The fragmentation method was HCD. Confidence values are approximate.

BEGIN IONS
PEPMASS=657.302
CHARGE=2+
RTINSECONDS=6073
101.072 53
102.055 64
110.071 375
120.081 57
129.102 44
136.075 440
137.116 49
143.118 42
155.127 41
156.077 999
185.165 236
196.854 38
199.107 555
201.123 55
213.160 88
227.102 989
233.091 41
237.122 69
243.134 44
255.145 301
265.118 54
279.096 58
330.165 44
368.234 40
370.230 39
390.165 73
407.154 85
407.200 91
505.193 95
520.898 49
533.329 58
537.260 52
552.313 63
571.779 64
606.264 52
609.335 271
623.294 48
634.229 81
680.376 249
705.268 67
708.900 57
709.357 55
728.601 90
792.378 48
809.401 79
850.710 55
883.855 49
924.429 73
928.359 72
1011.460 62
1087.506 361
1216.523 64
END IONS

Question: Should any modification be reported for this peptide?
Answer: No reportable modification.

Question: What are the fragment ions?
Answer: 156.08 = y(1); 255.15 = y(2); 368.23 = y(3); 552.31 = y(5); 609.34 = y(6); 680.38 = y(7); 924.43 = y(9); 1087.51 = y(10); 227.10 = b(2); 390.17 = b(3); 505.19 = b(4); 634.23 = b(5); 705.27 = b(6); 928.36 = b(9)-H2O; 199.11 = a(2); 185.17 = internal IV-CO; 201.12 = internal SI; 213.16 = internal IV; 279.10 = internal YD; 102.06 = immonium E; 110.07 = immonium H; 136.08 = immonium Y

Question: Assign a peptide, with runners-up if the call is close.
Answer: PEYDEAGPSIVH 99%

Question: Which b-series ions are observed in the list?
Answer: b2, b3, b4, b5 and b6.

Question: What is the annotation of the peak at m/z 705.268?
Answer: The identity of the m/z 705.268 peak is b(6): the first 6 residues (PEYDEA), charge 1+.

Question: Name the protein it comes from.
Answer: Actin, gamma-enteric smooth muscle (ACTG2, P63267), residues 361 to 372.

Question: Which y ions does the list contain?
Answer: y1, y2, y3, y5, y6, y7, y9 and y10.